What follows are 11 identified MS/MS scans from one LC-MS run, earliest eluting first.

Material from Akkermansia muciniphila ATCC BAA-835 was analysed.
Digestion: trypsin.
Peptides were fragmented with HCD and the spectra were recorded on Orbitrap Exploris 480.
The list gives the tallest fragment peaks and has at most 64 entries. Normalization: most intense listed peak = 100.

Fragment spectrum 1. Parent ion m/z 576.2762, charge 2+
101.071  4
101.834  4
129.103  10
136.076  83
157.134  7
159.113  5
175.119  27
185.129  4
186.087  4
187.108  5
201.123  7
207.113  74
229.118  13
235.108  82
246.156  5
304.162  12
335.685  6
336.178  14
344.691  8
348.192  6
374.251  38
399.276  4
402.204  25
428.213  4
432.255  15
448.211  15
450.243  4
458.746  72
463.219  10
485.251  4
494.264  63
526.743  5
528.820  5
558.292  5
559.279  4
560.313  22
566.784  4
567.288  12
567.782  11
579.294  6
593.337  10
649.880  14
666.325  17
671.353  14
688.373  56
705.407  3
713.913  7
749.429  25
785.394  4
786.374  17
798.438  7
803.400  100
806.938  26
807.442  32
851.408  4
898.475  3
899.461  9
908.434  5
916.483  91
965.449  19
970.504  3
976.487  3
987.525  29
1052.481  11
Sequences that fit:
- VSGGGQSMSSVR (prob. 90%)
Fragment annotation: immonium Q at 101.071, a2 at 159.113, y1 at 175.119, b2 at 187.108, y11²⁺ at 526.743, y5 at 579.294, y6 at 666.325, y8 at 851.408, y9 at 908.434, y10 at 965.449, y11 at 1052.481
Likely co-fragmented peptide: YALDQQKER, 2+, precursor 575.80. Ions: b2 at 235.108, y2 at 304.162, b3 at 348.192, y3 at 432.255, b4 at 463.219, y4 at 560.313, y5 at 688.373, y6 at 803.400, y7 at 916.483, y8 at 987.525

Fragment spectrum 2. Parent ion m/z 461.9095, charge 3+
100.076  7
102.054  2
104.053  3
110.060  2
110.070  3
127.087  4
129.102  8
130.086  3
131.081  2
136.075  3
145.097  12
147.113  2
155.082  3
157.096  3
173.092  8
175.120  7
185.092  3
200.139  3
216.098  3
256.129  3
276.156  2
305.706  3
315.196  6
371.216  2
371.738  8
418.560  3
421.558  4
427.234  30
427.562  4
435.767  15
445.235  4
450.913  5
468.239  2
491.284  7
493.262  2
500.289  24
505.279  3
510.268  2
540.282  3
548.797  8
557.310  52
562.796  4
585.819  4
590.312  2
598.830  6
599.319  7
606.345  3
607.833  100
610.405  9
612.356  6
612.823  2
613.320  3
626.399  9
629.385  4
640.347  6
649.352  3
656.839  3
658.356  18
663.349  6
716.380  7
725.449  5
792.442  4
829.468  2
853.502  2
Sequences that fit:
- ASGTTHLPLTEEK (prob. 90%)
Fragment annotation: immonium E at 102.054, immonium H at 110.070, y1-H2O at 129.102, y1-NH3 at 130.086, a2 at 131.081, y1 at 147.113, b3 at 216.098, y2 at 276.156, y11²⁺ at 613.320, y12²⁺ at 656.839, y6 at 716.380, y7 at 829.468

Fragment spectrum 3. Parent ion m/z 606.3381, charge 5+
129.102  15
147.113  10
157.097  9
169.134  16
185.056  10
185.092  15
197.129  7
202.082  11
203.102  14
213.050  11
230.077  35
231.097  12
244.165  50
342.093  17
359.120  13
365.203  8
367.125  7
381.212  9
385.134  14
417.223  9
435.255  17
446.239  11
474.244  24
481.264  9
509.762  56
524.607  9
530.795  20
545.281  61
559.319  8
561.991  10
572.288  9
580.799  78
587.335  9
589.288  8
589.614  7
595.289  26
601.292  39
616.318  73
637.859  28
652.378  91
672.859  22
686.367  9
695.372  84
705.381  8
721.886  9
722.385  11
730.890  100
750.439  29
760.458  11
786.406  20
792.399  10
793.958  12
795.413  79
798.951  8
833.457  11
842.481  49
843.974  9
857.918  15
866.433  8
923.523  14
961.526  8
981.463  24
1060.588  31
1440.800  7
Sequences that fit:
- RHAPATAQNAAAAIPSPVPATRPAQAPAVPK (prob. 90%)
Fragment annotation: y1-H2O at 129.102, y1 at 147.113, int(PS-CO) at 157.097, int(PV-CO) at 169.134, int(PS) at 185.092, int(PV) at 197.129, y2 at 244.165, b3 at 365.203, int(PSPV) at 381.212, b8²⁺ at 417.223, y13³⁺ at 435.255, b9²⁺ at 474.244, b15³⁺ at 481.264, b10²⁺ at 509.762, b11²⁺ at 545.281, y17³⁺ at 561.991, b12-NH3²⁺ at 572.288, b12²⁺ at 580.799, b13²⁺ at 616.318, y13²⁺ at 652.378, b14²⁺ at 672.859, b7 at 705.381, y15²⁺ at 750.439, y16²⁺ at 793.958, y17²⁺ at 842.481

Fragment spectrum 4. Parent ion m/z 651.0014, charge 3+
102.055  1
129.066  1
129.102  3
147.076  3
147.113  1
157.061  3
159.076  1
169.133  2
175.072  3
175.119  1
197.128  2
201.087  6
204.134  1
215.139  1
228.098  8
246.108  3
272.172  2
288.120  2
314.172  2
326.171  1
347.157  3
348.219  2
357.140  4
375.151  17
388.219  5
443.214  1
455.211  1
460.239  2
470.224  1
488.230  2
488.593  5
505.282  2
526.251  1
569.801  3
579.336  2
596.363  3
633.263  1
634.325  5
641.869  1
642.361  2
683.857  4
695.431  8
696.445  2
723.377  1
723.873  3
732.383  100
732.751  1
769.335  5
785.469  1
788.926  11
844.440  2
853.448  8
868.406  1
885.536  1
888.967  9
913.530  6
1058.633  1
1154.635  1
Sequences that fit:
- SSAEIPVEEAQDVPARPR (prob. 99%)
Fragment annotation: immonium E at 102.055, a2 at 147.076, b2-H2O at 157.061, int(SA) at 159.076, int(PV-CO) at 169.133, b2 at 175.072, y1 at 175.119, int(PV) at 197.128, int(AE) at 201.087, b3-H2O at 228.098, b3 at 246.108, y2 at 272.172, int(SAE) at 288.120, int(AEI) at 314.172, int(PVE) at 326.171, a4 at 347.157, y6²⁺ at 348.219, b4-H2O at 357.140, b4 at 375.151, int(PVEE) at 455.211, a5 at 460.239, b5-H2O at 470.224, b5 at 488.230, y9²⁺ at 505.282, int(PVEEA) at 526.251, y10²⁺ at 569.801, y5-NH3 at 579.336, y5 at 596.363, y11²⁺ at 634.325, y12²⁺ at 683.857, y6 at 695.431, y13-H2O²⁺ at 723.377, y13-NH3²⁺ at 723.873, y13²⁺ at 732.383, y14²⁺ at 788.926, y15-H2O²⁺ at 844.440, y15²⁺ at 853.448, y16²⁺ at 888.967
Likely co-fragmented peptide: MRIITGLQPSGK, 2+, precursor 650.88. Ions: y1 at 147.113, y2 at 204.134, y4 at 388.219, b7 at 785.469, b8 at 913.530, b11 at 1154.635

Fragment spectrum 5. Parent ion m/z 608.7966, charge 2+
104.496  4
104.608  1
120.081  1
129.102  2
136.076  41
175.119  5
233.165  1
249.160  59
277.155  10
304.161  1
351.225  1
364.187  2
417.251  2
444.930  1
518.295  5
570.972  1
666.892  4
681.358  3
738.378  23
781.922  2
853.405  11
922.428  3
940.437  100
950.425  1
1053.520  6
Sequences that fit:
- YISDGYTLER (prob. 99%)
Fragment annotation: immonium Y at 136.076, y1 at 175.119, a2 at 249.160, b2 at 277.155, y2 at 304.161, b3 at 364.187, y4 at 518.295, y5 at 681.358, y6 at 738.378, y7 at 853.405, y8-H2O at 922.428, y8 at 940.437, y9 at 1053.520

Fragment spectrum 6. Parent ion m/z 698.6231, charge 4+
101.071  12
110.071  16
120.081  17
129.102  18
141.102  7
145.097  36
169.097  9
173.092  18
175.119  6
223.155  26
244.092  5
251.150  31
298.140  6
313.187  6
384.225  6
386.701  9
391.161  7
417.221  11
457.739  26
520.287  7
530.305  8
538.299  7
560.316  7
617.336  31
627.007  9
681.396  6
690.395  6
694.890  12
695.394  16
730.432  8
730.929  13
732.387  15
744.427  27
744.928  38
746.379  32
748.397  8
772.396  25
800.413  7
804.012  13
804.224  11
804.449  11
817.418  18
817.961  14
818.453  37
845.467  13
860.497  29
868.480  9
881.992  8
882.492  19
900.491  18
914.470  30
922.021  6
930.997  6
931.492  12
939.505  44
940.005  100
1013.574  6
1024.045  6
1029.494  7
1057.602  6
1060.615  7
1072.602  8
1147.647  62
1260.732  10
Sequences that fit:
- KMRPLRPHIQMVFQDPAESLNQR (prob. 99%)
Fragment annotation: immonium Q at 101.071, immonium H at 110.071, immonium F at 120.081, y1 at 175.119, int(PAE) at 298.140, int(FQD) at 391.161, y3 at 417.221, y8²⁺ at 457.739, y4 at 530.305, y5 at 617.336, b11²⁺ at 694.890, b11²⁺+i at 695.394, b12²⁺ at 744.427, b12²⁺+i at 744.928, y6 at 746.379, y7 at 817.418, b13²⁺ at 817.961, b14²⁺ at 881.992, y8 at 914.470, b15-NH3²⁺ at 930.997, b15-NH3²⁺+i at 931.492, b15²⁺ at 939.505, y9 at 1029.494
Likely co-fragmented peptide: HISSLPVQYVVR, 2+, precursor 699.40. Ions: b2 at 251.150, b5 at 538.299, y7 at 860.497, y9 at 1060.615, y10 at 1147.647, y11 at 1260.732

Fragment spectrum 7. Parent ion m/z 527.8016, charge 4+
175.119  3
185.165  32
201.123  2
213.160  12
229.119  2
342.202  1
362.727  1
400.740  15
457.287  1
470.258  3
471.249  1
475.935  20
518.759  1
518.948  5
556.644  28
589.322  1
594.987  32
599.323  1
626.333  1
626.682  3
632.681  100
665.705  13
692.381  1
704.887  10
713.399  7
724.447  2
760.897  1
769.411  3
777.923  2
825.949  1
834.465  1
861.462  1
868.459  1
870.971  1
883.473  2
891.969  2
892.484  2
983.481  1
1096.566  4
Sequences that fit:
- LVLDIEPGSRLDAIREGVR (prob. 90%)
Fragment annotation: y1 at 175.119, a2 at 185.165, int(LD-CO) at 201.123, b2 at 213.160, int(LD) at 229.119, int(LDI) at 342.202, y7²⁺ at 400.740, y13³⁺ at 475.935, y14³⁺ at 518.948, y15³⁺ at 556.644, y16³⁺ at 594.987, y5-NH3 at 599.323, y17³⁺ at 632.681, y18³⁺ at 665.705, y13-NH3²⁺ at 704.887, y13²⁺ at 713.399, y14-NH3²⁺ at 769.411, y14²⁺ at 777.923, y15-NH3²⁺ at 825.949, y15²⁺ at 834.465, y16²⁺ at 891.969

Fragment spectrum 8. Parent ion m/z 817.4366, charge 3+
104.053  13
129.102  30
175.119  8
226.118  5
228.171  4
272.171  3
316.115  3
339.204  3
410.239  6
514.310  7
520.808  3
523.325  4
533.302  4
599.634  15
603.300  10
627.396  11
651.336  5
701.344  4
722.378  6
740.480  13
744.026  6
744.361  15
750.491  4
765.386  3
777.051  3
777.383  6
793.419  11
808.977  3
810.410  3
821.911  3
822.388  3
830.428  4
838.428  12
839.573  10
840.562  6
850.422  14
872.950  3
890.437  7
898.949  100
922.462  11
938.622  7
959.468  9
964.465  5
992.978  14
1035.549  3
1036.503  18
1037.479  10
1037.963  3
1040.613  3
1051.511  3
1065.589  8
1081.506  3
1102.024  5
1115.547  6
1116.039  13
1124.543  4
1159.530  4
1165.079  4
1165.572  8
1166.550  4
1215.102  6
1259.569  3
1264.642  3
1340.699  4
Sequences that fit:
- GTKDLDKTILDTNLEAAYEIAR (prob. 90%)
Fragment annotation: y1 at 175.119, y6 at 722.378, y7 at 793.419, y15-NH3²⁺ at 838.428, y8 at 922.462, y9 at 1035.549
Likely co-fragmented peptide: VKPGAIAIAEDMSGMPGLCRPVDEGGIGFSHR, 4+, precursor 817.66. Ions: b2 at 228.171, y5 at 603.300, b8 at 750.491, y8 at 830.428, y9 at 959.468, b11 at 1065.589

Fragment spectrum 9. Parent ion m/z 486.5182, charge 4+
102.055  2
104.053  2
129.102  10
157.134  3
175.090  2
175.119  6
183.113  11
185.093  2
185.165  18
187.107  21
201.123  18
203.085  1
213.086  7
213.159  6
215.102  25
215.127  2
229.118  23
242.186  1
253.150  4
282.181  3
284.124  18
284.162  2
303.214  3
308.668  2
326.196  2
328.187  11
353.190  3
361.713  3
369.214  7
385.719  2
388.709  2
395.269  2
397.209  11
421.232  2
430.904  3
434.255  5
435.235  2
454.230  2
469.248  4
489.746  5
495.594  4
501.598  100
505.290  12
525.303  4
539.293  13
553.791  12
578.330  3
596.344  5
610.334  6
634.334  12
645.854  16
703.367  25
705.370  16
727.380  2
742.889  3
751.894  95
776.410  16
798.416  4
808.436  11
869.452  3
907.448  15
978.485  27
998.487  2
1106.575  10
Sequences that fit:
- LDVLPDALKAMAAEAMKR (prob. 99%)
Fragment annotation: immonium E at 102.055, immonium M at 104.053, int(AM-CO) at 175.090, y1 at 175.119, int(PD-CO) at 185.093, int(VL-CO) at 185.165, int(DV-CO) at 187.107, a2 at 201.123, int(AM) at 203.085, int(PD) at 213.086, int(VL) at 213.159, int(DV) at 215.102, b2 at 229.118, int(LK) at 242.186, y4²⁺ at 253.150, int(PDA) at 284.124, y2 at 303.214, y5-H2O²⁺ at 308.668, b3 at 328.187, y6²⁺ at 353.190, y7²⁺ at 388.709, int(LPDA) at 397.209, y12³⁺ at 430.904, y3 at 434.255, y8²⁺ at 454.230, y13³⁺ at 469.248, y9²⁺ at 489.746, y14³⁺ at 501.598, y4 at 505.290, int(PDALK) at 525.303, y15³⁺ at 539.293, y10²⁺ at 553.791, int(PDALKA) at 596.344, y11²⁺ at 610.334, y5 at 634.334, y12²⁺ at 645.854, y13²⁺ at 703.367, y6 at 705.370, y14-H2O²⁺ at 742.889, y14²⁺ at 751.894, y7 at 776.410, y15²⁺ at 808.436, y8 at 907.448, y9 at 978.485, y10 at 1106.575

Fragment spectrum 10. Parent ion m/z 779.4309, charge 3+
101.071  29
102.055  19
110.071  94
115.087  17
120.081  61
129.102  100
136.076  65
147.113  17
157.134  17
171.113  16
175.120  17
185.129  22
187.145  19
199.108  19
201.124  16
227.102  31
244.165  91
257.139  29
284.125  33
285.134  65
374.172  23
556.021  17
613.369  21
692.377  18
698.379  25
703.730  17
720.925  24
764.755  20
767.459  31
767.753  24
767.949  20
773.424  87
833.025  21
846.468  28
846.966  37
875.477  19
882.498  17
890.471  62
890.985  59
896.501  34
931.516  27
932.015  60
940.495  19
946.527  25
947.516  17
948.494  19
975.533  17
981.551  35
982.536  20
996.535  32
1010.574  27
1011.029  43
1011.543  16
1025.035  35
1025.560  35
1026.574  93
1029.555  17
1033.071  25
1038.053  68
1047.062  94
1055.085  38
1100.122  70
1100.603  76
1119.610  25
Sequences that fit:
- HFGVDLEQARRELLDVLTPK (prob. 90%)
Fragment annotation: immonium Q at 101.071, immonium E at 102.055, immonium H at 110.071, immonium F at 120.081, y1-H2O at 129.102, y1 at 147.113, int(TP-CO) at 171.113, int(TP) at 199.108, y2 at 244.165, a2 at 257.139, b2 at 285.134, y7-H2O at 767.459, precursor-H2O³⁺ at 773.424, y15-NH3²⁺ at 882.498, b15²⁺ at 890.471, b17²⁺ at 996.535, y9-NH3 at 1010.574, y18²⁺ at 1026.574, b18-H2O²⁺ at 1038.053, b18²⁺ at 1047.062, y19²⁺ at 1100.122

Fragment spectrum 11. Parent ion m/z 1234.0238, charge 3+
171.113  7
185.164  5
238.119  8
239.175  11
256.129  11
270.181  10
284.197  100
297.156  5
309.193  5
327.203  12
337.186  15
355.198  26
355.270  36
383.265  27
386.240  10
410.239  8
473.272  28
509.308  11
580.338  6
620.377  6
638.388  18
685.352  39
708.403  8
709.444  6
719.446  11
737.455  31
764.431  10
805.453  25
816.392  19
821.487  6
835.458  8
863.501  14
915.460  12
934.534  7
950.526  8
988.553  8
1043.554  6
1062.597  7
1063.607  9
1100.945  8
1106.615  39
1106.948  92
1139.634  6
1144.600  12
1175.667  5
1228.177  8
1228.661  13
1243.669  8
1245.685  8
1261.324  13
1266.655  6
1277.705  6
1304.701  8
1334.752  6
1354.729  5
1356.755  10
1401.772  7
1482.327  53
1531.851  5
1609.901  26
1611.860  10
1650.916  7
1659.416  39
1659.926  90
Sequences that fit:
- LGIVPGTVPQALVAQLELSGFPGVLVTKVMPDSPAAK (prob. 90%)
Fragment annotation: b2 at 171.113, int(PGT-H2O) at 238.119, int(PGT) at 256.129, int(GIV) at 270.181, b3 at 284.197, int(PQA) at 297.156, int(VPGT) at 355.198, a4 at 355.270, b4 at 383.265, y4 at 386.240, int(PQAL) at 410.239, y5 at 473.272, int(PQALV) at 509.308, b7-H2O at 620.377, b7 at 638.388, y7 at 685.352, b8-H2O at 719.446, b8 at 737.455, y16²⁺ at 805.453, y8 at 816.392, y9 at 915.460, y10 at 1043.554, y34³⁺ at 1139.634, y11 at 1144.600, y24²⁺ at 1228.177, y12 at 1243.669, y25²⁺ at 1277.705, y13 at 1356.755, y29²⁺ at 1482.327, y30²⁺ at 1531.851, y16 at 1609.901, y33²⁺ at 1659.416, y33²⁺+i at 1659.926